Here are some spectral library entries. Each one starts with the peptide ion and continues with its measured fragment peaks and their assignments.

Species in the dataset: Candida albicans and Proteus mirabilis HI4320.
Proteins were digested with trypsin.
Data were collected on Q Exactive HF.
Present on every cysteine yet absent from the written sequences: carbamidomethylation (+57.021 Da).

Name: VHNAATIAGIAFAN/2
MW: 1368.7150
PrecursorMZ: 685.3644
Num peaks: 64
120.081 815 Imm-F
133.061 377 y1
136.076 130
141.066 103
143.118 176
157.133 72
158.092 275
159.092 66
169.061 319
171.113 173
175.119 331
185.128 117
186.087 999 y2-H2O
187.071 209 y2-NH3
187.144 230
191.118 283
201.123 124
204.098 248 y2
219.113 283
229.118 93
237.136 192 b2
242.077 82
242.149 139 internal-IAG
252.108 68
266.076 67
283.104 63
284.087 128
299.170 86
300.154 195
301.114 631
314.146 70
327.129 86
328.197 127
351.177 126 b3
355.125 68
369.176 84
372.150 87
397.173 62
399.234 63
414.197 237
422.212 130 b4
440.212 61
468.207 111
485.235 286
493.251 165 b5
530.306 218
576.289 177 b6-H2O
594.298 190 b6
598.320 72
601.343 149
641.336 84
658.362 851
689.372 182 b7-H2O
707.386 120 b7
771.447 797
778.417 120 b8
781.380 83
835.442 684 b9
884.531 448
948.520 92 b10
955.569 532
1019.561 90 b11
1068.647 112
1183.666 106
Match confidence: 99%

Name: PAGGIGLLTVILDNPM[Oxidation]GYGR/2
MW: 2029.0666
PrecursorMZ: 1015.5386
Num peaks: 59
120.081 325
121.794 92
129.102 159
136.076 144 Imm-Y
141.102 347 a2
157.133 98
164.083 90
169.097 313 b2
175.119 269 y1
183.149 262
185.129 141
185.165 132
186.087 92 internal-AGG
199.107 113
211.144 266
213.159 118
218.659 143
226.118 310 b3
227.103 94
228.133 98 internal-GGI
232.139 87 y2
239.174 88
242.149 98
255.146 167 a4
263.105 194
283.140 999 b4
285.153 125 internal-GGIG
300.165 122
313.224 104
314.206 83 internal-LTV
326.173 419
340.159 99
353.217 99
367.235 90
368.229 587 a5
370.246 96
396.224 280 b5
425.252 444 a6
452.224 113 y4
453.244 438 b6
538.335 502 a7
566.327 381 b7
604.290 110
632.317 256 y6-CH4SO
679.412 138 b8
746.355 557 y7-CH4SO
810.352 316 y7
861.375 135
947.498 114
974.463 203 y9-CH4SO
1087.544 349 y10-CH4SO
1151.552 188 y10
1186.621 195 y11-CH4SO
1287.668 448 y12-CH4SO
1343.698 172
1344.685 183
1351.672 107 y12
1400.748 221 y13-CH4SO
1570.848 224 y15-CH4SO
Match confidence: 98%